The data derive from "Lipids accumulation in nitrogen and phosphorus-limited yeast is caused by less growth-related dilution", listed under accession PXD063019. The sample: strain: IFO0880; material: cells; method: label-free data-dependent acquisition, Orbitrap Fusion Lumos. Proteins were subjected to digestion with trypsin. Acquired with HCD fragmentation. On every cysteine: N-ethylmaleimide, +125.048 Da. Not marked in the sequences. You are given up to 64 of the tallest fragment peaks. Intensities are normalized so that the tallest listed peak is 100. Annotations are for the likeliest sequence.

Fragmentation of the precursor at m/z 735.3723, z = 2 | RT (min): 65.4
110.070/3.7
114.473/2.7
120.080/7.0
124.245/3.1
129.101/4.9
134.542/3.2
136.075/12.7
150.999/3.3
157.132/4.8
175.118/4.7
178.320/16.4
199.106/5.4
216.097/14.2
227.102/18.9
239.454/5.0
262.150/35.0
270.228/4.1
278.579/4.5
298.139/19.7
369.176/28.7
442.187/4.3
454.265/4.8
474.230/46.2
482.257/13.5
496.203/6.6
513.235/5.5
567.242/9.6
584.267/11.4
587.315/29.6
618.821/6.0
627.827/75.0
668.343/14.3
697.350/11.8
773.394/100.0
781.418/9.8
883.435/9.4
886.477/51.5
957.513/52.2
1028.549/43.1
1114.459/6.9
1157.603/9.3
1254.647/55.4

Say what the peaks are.
| m/z | ion |
|---|---|
| 175.12 | y1 |
| 262.15 | y2 |
| 474.23 | y4 |
| 587.32 | y5 |
| 773.39 | y6 |
| 886.48 | y7 |
| 957.51 | y8 |
| 1028.55 | y9 |
| 1157.60 | y10 |
| 1254.65 | y11 |
| 627.83 | y11++ |
| 216.10 | b2 |
| 442.19 | b4 |
| 513.24 | b5 |
| 584.27 | b6 |
| 697.35 | b7 |
| 883.44 | b8 |
| 618.82 | y11-H2O++ |
| 496.20 | b5-NH3 |
| 567.24 | b6-NH3 |
| 199.11 | internal PE-CO |
| 227.10 | internal PE |
| 298.14 | internal PEA |
| 369.18 | internal PEAA |
| 482.26 | internal PEAAI |
| 668.34 | internal PEAAIW |

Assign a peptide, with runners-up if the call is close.
TNPEAAIWLPDSR - very high, 99%